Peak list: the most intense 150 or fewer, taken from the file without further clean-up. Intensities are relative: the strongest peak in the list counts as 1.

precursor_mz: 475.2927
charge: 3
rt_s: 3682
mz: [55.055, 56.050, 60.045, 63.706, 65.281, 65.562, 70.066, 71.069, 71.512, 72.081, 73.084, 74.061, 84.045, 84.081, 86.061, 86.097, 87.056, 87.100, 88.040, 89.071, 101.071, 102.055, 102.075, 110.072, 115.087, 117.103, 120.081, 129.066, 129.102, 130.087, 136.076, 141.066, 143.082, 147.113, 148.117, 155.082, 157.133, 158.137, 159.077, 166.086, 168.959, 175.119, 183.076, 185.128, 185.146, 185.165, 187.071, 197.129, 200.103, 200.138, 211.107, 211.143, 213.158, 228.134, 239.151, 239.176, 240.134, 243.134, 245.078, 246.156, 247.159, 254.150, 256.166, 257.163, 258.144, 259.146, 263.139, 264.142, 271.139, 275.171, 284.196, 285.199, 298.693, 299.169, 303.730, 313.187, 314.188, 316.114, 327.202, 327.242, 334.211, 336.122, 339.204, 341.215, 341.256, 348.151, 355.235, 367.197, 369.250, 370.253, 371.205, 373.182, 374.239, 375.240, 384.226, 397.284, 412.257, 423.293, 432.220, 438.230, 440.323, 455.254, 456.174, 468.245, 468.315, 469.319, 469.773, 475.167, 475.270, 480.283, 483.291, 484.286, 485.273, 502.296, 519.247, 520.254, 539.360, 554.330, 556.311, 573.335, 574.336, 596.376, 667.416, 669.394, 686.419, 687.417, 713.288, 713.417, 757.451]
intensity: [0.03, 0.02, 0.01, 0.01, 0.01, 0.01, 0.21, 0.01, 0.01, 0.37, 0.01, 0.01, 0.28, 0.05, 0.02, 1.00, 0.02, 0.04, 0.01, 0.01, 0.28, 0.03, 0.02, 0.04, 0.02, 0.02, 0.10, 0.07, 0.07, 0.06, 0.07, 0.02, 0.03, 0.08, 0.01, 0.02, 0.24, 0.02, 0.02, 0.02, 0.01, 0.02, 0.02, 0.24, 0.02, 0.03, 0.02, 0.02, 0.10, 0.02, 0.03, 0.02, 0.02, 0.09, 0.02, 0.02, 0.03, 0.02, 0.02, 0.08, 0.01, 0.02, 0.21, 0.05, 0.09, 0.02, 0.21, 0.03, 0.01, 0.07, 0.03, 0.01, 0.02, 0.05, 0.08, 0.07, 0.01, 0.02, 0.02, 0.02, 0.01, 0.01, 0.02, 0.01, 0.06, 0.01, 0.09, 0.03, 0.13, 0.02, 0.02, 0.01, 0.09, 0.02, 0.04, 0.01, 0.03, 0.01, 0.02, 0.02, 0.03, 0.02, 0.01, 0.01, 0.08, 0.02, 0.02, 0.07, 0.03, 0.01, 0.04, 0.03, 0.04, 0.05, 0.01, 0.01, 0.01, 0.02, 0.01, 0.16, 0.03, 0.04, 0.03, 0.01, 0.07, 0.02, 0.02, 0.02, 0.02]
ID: LAALVQAALAQVQK, almost certain
Mods: none
Chemical formula: C64H114N18O18
Mass error: +0.3 ppm
Share of listed intensity explained: 70%
Bonds covered: 12 of 13
From protein: Flavodoxin (FTRO_0012330, A0A3F3H0N7)
Protein positions: 140-153
Ions assigned: immonium V 72.08; immonium V 13C 73.08; y1++ 74.06; immonium Q-NH3 84.05; immonium K-NH3 84.08; immonium L/I 86.10; immonium L/I 13C 87.10; immonium Q 101.07; immonium Q 13C 102.08; int AA-CO 115.09; y1-H2O 129.10; y1-NH3 130.09; int AA 143.08; y1 147.11; y1 13C 148.12; a2 157.13; a2 13C 158.14; b2 185.13; int LV-CO 185.17; int QA 200.10; int VQ-CO 200.14; int LV 213.16; int VQ 228.13; b3 256.17; y2-NH3 258.14; y2-NH3 13C 259.15; int QAA 271.14; y2 275.17; int ALV 284.20; int ALV 13C 285.20; int VQA 299.17; int LAQ 313.19; int LAQ 13C 314.19; int AALA 327.20; a4 341.26; int AALV 355.24; b4 369.25; b4 13C 370.25; y3 374.24; y3 13C 375.24; int QAAL 384.23; int ALVQ 412.26; a5 440.32; b5 468.32; b5 13C 469.32; y4-H2O 484.29; y4-NH3 485.27; y4 502.30; y5-NH3 556.31; y5 573.34; y5 13C 574.34; b6 596.38; b7 667.42; y6-NH3 669.39; y6 686.42; y6 13C 687.42; y7 757.45

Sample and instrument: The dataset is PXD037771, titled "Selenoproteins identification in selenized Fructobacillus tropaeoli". Taxon: Fructobacillus tropaeoli. Conditions of this sample: strain: CRL 2034; material: cell-free extract; medium: MRSf; time: 24 h growth; extract: size-exclusion chromatography selenium peak fraction, trypsin digest. Enzyme used for proteolysis: trypsin. Peptides were fragmented with HCD and the spectra were recorded on Q Exactive HF.